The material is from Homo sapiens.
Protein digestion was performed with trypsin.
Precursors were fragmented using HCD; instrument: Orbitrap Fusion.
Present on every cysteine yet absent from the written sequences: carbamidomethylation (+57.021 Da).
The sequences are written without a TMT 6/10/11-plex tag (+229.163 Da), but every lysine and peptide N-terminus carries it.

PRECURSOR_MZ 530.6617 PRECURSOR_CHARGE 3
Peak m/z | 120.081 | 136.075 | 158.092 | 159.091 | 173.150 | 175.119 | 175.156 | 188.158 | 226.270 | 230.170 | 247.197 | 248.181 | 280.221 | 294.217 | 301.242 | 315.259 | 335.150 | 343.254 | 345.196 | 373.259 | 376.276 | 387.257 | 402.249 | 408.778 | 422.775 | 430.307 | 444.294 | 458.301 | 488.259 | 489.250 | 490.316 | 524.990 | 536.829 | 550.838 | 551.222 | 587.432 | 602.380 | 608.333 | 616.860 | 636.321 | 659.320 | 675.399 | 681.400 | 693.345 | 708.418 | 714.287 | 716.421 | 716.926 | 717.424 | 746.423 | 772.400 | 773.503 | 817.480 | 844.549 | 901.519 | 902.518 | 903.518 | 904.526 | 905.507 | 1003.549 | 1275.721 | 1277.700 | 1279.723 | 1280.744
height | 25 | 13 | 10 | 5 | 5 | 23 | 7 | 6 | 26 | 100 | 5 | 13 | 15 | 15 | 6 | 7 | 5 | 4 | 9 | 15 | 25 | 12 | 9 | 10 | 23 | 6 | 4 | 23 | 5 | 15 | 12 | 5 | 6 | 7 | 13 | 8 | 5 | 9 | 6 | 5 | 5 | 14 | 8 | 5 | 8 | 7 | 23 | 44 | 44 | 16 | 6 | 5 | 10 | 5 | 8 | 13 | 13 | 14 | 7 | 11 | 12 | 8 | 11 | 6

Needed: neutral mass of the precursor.
Neutral mass: 1588.963 Da; formula: (m/z − 1.00728) × 3.

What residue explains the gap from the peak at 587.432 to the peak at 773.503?
That is a gap of 186.071, so it matches tryptophan (W) (residue mass 186.079).

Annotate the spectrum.
230.170: cleaved tag, 376.276: y1+, 458.301: b4++, 422.775: b3++, 746.423: y5+, 294.217: b1++, 675.399: y4+, 387.257: b2++, 490.316: y2+, 1003.549: y7+, 817.480: y6+, 587.432: b1+, 550.838: b6++, 159.091: imm(W), 844.549: b3+, 524.990: parent-NH3+++, 773.503: b2+

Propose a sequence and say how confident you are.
{"KWAAGQNK": "secure"}

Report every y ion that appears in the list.
y1, y2, y4, y5, y6 and y7.